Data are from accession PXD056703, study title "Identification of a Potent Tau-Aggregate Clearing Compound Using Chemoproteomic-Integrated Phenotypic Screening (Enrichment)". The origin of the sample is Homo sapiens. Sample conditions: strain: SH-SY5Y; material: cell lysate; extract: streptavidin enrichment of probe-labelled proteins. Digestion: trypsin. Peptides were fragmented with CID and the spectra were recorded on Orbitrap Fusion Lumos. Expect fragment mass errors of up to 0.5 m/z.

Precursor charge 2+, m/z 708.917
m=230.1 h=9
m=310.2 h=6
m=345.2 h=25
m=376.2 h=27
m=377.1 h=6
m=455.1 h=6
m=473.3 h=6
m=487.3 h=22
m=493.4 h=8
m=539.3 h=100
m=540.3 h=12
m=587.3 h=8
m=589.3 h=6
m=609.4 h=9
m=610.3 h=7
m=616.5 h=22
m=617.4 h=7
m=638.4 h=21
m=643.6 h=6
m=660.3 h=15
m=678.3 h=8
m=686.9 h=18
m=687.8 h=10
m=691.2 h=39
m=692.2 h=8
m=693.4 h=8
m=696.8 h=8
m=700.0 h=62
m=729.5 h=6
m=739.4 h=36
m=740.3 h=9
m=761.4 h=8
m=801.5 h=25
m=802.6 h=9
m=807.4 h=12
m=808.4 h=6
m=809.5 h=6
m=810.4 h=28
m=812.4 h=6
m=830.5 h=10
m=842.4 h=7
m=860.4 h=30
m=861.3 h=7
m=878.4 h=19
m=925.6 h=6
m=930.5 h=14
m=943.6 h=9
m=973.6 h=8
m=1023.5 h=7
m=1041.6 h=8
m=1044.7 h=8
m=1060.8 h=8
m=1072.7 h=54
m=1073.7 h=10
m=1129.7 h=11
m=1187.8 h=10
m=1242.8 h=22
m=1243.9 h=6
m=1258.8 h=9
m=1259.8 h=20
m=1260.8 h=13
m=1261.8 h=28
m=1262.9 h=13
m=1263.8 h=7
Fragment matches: 700.0 -> p-H2O++, 1072.7 -> b7+, 801.5 -> y7+, 345.2 -> y3+, 1242.8 -> b9+, 616.5 -> b3+, 487.3 -> b2+, 930.5 -> y8+, 1129.7 -> b8+, 830.5 -> b5+, 1073.7 -> b7+ isotope, 943.6 -> b6+, 802.6 -> y7+ isotope, 1041.6 -> y9-H2O+, 1044.7 -> a7+, 587.3 -> y5+, 617.4 -> b3+ isotope, 925.6 -> b6-H2O+, 812.4 -> b5-H2O+, 1243.9 -> b9+ isotope, 729.5 -> b4+
Peptide call: K[+229.1629]EELTLEGIR 95%
Chemical formula: C59[13C]4H110N15[15N]O20
Matched intensity: 36%
Bonds covered: 8 of 9
Source protein: Eukaryotic initiation factor 4A-I (EIF4A1, P60842)
Order not shown by the fragments: K1-E2